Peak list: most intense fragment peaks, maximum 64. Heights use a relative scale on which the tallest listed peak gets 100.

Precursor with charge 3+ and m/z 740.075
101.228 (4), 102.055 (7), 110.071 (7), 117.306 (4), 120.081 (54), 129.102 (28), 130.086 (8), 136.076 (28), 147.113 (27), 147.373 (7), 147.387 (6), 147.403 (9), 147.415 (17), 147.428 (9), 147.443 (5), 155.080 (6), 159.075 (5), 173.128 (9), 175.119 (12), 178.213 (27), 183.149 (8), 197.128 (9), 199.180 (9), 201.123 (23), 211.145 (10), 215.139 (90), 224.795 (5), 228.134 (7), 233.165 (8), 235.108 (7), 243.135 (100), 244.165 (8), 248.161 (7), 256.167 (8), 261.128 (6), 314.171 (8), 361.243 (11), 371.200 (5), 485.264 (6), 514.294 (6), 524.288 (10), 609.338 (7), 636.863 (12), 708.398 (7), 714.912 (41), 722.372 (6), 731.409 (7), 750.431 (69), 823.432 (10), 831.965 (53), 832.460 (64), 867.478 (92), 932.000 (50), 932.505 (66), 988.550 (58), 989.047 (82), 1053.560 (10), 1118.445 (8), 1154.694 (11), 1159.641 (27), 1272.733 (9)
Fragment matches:
147.113  y1 +K
248.161  y2 +T
361.243  y3 +L
1159.641  y11
1272.733  y12 +I
636.863  y12++
714.912  y14++ +GV
750.431  y15++ +A
831.965  y16++ +Y
867.478  y17++ +A
932.000  y18++ +E
988.550  y19++ +L
243.135  b2 +LE
485.264  b4 +LE
129.102  y1-H2O
130.086  y1-NH3
215.139  a2
159.075  internal SA
173.128  internal IS-CO
201.123  internal IS
228.134  internal AGV
235.108  internal AY
314.171  internal LEA
102.055  imm. E
136.076  imm. Y
832.460  y16++ isotope
932.505  y18++ isotope
989.047  y19++ isotope
Assignment: LELEAYAGVISALRAQGDLTK - 99%
Modified residues: none
Elemental formula: C98H164N26O32
Intensity explained: 75%
Backbone bonds with an ion: 11 of 20
Order not fixed by the main ion series: L1-E2, G8-V9, S11-D18

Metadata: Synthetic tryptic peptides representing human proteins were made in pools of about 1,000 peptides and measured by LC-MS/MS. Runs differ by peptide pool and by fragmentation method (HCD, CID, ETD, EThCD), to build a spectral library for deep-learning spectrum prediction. For these measurements the instrument was Orbitrap Fusion ETD and fragmentation was done by HCD. These are synthetic peptides, not a digest.